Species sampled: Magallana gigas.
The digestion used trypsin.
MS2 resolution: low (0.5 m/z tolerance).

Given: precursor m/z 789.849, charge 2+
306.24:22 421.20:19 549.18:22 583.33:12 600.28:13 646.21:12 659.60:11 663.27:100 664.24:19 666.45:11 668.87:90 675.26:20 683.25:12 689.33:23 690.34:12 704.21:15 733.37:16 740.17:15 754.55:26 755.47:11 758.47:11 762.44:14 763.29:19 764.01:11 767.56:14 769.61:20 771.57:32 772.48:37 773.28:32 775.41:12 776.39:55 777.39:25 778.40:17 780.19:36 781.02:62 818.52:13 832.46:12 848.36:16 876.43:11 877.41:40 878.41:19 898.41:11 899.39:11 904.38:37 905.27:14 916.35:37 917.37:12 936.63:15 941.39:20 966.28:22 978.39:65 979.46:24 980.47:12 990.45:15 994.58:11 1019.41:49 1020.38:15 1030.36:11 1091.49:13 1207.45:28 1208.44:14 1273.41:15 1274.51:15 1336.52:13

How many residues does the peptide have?
13 amino acid residues.

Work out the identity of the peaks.
306.24 = y2+; 421.20 = y3+; 549.18 = y4+; 663.27 = y5+; 776.39 = y6+; 904.38 = y7+; 1019.41 = y8+; 1207.45 = y10+; 1336.52 = y11+; 668.87 = y11++; 733.37 = y12++; 675.26 = b6+; 916.35 = b8+; 1030.36 = b9+; 1273.41 = b11+; 646.21 = y5-NH3+; 898.41 = b8-H2O+; 899.39 = b8-NH3+; 781.02 = prec-H2O++; 664.24 = y5+ iso1; 777.39 = y6+ iso1; 905.27 = y7+ iso1; 917.37 = b8+ iso1; 1020.38 = y8+ iso1; 1208.44 = y10+ iso1

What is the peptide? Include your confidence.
{"IEEGMDQINQDMR": "99%"}

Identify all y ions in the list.
y2, y3, y4, y5, y6, y7, y8, y10, y11 and y12.

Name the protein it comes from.
Synaptosomal-associated protein (A0A8W8HQ77), residues 70 to 82 (shared; other genes: 7).

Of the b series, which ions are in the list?
b6, b8, b9 and b11.